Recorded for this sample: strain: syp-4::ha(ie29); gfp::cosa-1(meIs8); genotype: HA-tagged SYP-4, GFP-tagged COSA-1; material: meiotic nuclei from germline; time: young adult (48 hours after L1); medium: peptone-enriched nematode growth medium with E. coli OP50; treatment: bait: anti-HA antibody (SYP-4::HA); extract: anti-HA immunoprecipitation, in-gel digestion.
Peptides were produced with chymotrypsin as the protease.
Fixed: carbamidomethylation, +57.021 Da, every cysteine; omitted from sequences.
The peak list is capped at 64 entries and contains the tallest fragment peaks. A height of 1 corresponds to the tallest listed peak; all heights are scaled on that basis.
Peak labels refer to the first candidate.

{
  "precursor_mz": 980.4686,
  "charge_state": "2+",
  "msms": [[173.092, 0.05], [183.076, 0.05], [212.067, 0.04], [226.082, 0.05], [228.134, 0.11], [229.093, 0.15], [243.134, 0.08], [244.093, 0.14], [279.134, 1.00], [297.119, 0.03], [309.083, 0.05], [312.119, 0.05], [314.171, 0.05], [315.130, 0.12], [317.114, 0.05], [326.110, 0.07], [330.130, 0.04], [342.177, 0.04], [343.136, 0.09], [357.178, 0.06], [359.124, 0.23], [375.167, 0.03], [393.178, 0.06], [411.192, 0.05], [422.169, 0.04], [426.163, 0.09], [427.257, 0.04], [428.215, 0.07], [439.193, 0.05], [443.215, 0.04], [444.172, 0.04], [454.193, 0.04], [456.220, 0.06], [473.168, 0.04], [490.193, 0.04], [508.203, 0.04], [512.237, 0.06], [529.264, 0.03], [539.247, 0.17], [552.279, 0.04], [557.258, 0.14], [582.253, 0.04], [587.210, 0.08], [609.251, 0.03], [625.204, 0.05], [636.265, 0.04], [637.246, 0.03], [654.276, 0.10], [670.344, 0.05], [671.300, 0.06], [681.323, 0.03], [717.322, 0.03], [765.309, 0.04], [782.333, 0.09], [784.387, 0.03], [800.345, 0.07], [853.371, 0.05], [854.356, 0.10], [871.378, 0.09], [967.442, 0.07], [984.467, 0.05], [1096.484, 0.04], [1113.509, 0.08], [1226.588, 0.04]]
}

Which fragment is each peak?
a2 (173.092), b2-H2O (183.076), internal-EN-H2O (226.082), internal-NL (228.134), internal-NN (229.093), internal-IE (243.134), internal-EN (244.093), y2 (279.134), internal-AEN-H2O (297.119), b3-H2O (312.119), internal-EAI (314.171), internal-AEN (315.130), b3 (330.130), internal-NLN (342.177), internal-NNN (343.136), internal-ENL (357.178), y3-H2O (375.167), y3 (393.178), b4-H2O (426.163), internal-AIEI (427.257), internal-AENL (428.215), internal-EAIE (443.215), b4 (444.172), internal-INNN (456.220), y4-NH3 (490.193), a5 (529.264), b5-H2O (539.247), b5 (557.258), b6-NH3 (654.276), b6 (671.300), y6-NH3 (717.322), b7-H2O (782.333), b7 (800.345), b8-H2O (853.371), b8-NH3 (854.356), b8 (871.378), b9-NH3 (967.442), b9 (984.467), b10-NH3 (1096.484), b10 (1113.509), b11 (1226.588)

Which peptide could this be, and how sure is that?
EAENLNEAIEIINNNPY
Assignment confidence: almost certain